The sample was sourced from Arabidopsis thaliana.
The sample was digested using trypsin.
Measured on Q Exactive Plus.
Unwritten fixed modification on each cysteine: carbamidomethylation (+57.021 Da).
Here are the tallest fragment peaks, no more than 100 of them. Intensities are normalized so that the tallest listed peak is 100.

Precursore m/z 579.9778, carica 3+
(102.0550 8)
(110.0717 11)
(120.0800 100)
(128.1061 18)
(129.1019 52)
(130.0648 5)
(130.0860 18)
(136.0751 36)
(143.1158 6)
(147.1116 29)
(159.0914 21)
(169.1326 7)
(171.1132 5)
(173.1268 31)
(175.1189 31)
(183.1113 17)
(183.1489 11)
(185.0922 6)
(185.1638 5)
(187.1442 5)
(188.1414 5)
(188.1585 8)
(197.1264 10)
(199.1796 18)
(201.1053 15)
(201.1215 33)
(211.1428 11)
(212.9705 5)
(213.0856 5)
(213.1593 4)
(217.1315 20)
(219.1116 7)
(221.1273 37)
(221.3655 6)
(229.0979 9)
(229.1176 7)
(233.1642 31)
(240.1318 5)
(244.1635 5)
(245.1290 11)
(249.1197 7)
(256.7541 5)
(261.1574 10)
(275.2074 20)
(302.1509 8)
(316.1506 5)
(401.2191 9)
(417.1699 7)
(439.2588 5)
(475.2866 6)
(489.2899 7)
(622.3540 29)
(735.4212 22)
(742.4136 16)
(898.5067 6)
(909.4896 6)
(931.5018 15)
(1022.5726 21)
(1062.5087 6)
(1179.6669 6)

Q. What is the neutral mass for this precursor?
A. The neutral mass is 1736.912 Da, from (m/z − 1.00728) × 3.

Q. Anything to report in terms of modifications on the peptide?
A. The answer is no.

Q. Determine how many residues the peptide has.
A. The peptide has 15 residues.

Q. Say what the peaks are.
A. imm. E 102.0550, imm. F 120.0800, y1-H2O 129.1019, y1-NH3 130.0860, y1 147.1116, imm. W 159.0914, a2 173.1268, b2-H2O 183.1113, b2 201.1215, y2 275.2074, internal PFG 302.1509, b3 316.1506, internal TWI 401.2191, y4 475.2866, y5 622.3540, y8 1022.5726

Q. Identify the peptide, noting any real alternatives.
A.
#1 VTDPFGVTWIFAEKK (prob. 99%)

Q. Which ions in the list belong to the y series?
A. y1, y2, y4, y5 and y8.

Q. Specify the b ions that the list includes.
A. b2 and b3.

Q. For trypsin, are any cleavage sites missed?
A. The number of missed sites is 1: after K14.